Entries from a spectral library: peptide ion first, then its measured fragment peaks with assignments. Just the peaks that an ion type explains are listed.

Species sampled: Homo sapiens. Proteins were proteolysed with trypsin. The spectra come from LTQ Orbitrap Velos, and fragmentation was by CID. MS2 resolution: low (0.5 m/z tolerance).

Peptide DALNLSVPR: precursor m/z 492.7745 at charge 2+
159.14	5	a2
187.08	9	b2
272.16	82	y2 or a3
300.22	12	b3
371.21	51	y3
372.10	7	y3 iso1
399.78	33	y7 2+
414.07	22	b4
415.15	5	b4 iso1
458.28	100	y4
459.26	16	y4 iso1
483.63	46	p-H2O 2+
510.23	18	b5-NH3
527.34	52	b5
571.39	39	y5
572.57	9	y5 iso1
586.34	5	a6
614.36	22	b6
685.49	56	y6
695.39	39	b7-H2O
713.40	20	b7
798.48	12	y7
Confidence: 0.99

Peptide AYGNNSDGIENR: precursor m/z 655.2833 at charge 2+
235.17	18	b2
418.20	40	y3
503.18	14	b5-NH3
538.27	13	y10 2+
588.42	45	y5
619.92	80	y11 2+
646.21	100	p-H2O 2+
703.41	26	y6
790.38	38	y7
791.52	20	y7 iso1
875.28	16	b9-NH3
1075.39	36	y10
1076.53	17	y10 iso1
Confidence: 0.90

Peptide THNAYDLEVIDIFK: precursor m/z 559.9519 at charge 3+
396.37	7	a4
408.37	21	b7 2+
464.02	35	b8-H2O 2+
472.76	40	b8 2+
522.72	100	b9 2+ or y4
587.26	8	b5
635.40	71	y5
685.27	8	b6-NH3
702.57	22	b6
734.50	57	y6
735.48	26	y6 iso1
815.57	9	b7
863.61	18	y7
864.72	11	y7 iso1
944.61	13	b8
1043.68	10	b9
Confidence: 0.99

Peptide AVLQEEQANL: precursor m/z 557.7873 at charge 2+
246.07	9	y2
412.24	17	b4
549.05	100	p-H2O 2+
670.36	26	b6
798.41	25	b7
831.36	19	y7
832.54	12	y7 iso1
983.43	28	b9
Confidence: 0.99

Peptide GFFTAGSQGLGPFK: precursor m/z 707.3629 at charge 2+
334.31	5	b3-H2O
352.34	9	b3
391.14	10	y3
448.28	48	y4
449.22	6	y4 iso1
453.35	9	b4
506.27	31	b5-H2O
507.43	12	b5-H2O iso1
524.39	21	b5
525.40	5	b5 iso1
532.03	6	y11 2+
561.37	13	y5
581.48	9	b6
605.44	27	y12 2+
618.38	24	y6
698.66	79	p-H2O 2+
746.50	11	y7
778.42	8	b8-H2O
796.57	18	b8
833.48	32	y8
834.45	6	y8 iso1
853.59	5	b9
872.51	6	y9-H2O
890.51	100	y9
891.68	44	y9 iso1
961.62	45	y10
962.70	8	y10 iso1
1005.68	8	b11-H2O
1062.58	26	y11
1063.57	7	y11 iso1
Confidence: 0.99